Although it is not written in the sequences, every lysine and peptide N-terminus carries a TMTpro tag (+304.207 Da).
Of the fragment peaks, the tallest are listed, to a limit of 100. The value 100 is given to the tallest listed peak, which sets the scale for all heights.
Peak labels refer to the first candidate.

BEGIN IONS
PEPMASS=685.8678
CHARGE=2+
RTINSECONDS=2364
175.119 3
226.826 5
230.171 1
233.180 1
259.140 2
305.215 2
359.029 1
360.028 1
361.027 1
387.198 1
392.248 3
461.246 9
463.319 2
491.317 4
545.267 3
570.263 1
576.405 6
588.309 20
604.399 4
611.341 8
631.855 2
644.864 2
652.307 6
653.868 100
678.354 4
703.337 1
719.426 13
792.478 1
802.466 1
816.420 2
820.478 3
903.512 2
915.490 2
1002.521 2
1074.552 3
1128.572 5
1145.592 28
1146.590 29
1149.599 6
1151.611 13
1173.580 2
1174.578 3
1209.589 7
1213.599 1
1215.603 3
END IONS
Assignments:
175.119 → y1
259.140 → y2-NH3
305.215 → cleaved tag
387.198 → y3-NH3
392.248 → b1
463.319 → a2
491.317 → b2
576.405 → a3
588.309 → y5-CH4SO
604.399 → b3
652.307 → y5
653.868 → precursor-CH4SO²⁺
703.337 → y6-CH4SO
719.426 → b4
792.478 → a5
802.466 → b5-H2O
816.420 → y7-CH4SO
820.478 → b5
903.512 → b6-CH4SO
915.490 → y8-CH4SO
Hits: {"SVIDTM[Oxidation]QTR": 0.99}
Molecular formula: C50[13C]7H100N14[15N]2O20S | Precursor mass error: +1.1 ppm | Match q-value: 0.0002 | Neutral mass: 1369.721 Da

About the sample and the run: Proteins were subjected to digestion with trypsin. The instrument was Orbitrap Fusion Lumos.